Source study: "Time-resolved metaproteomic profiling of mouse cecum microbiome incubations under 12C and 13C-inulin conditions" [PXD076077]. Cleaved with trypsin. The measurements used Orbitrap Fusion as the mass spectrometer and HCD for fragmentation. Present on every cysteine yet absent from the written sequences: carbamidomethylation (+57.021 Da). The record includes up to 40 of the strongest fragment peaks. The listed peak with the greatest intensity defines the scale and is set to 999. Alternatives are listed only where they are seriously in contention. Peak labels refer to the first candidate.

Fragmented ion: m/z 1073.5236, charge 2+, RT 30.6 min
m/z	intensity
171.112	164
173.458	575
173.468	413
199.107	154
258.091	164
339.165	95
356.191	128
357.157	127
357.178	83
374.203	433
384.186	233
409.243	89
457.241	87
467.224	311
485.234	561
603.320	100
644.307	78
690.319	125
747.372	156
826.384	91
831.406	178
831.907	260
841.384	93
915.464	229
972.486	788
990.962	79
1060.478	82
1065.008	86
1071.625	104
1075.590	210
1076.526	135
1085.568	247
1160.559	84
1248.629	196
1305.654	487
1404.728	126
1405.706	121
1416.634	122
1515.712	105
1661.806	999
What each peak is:
| m/z | ion |
|---|---|
| 409.243 | y3 |
| 603.320 | y5 |
| 747.372 | y7 |
| 915.464 | y9 |
| 972.486 | y10 |
| 1085.568 | y11 |
| 1248.629 | y12 |
| 1305.654 | y13 |
| 1404.728 | y14 |
| 1661.806 | y16 |
| 831.406 | y16²⁺ |
| 199.107 | b2 |
| 357.178 | b4 |
| 485.234 | b5 |
| 841.384 | b8 |
| 339.165 | b4-H2O |
| 467.224 | b5-H2O |
| 171.112 | a2 |
| 457.241 | a5 |
| 1065.008 | precursor-NH3²⁺ |
| 258.091 | internal-PC |
| 357.157 | internal-PCV |
| 384.186 | internal-PTGQ |
| 831.907 | y16²⁺+i |
Suggested sequence: TPTGQPCVGYIGPAGSGHYVK
Probability: 99%
Molecular formula: C95H144N26O29S
Mass error: +0.6 ppm
Explained intensity: 68%
Bonds covered: 12 of 20